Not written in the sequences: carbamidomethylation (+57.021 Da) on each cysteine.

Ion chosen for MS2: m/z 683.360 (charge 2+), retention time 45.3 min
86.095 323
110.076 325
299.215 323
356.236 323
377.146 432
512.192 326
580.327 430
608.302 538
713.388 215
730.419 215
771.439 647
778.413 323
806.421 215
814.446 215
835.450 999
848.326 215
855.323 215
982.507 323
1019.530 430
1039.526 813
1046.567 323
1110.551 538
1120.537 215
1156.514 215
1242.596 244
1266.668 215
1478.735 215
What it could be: {"VGVAGFGGLGSM[Oxidation]AVK": 0.99}
Matched intensity: 54%
Backbone bonds with an ion: 8 of 14
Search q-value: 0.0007
Neutral mass: 1364.705 Da
Order not shown by the fragments: G2-V3, G8-L9, G10-A13, V14-K15
Marked peaks: 608.302 = y6; 778.413 = y8; 835.450 = y9; 982.507 = y10; 1039.526 = y11; 1110.551 = y12; 1266.668 = y14; 1120.537 = b13; 771.439 = y9-CH4SO; 1046.567 = y12-CH4SO; 86.095 = imm(L/I)

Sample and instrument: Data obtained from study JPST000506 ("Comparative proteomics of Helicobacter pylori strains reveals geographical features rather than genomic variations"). The sample: organism: Helicobacter pylori. Proteolytic enzyme: trypsin.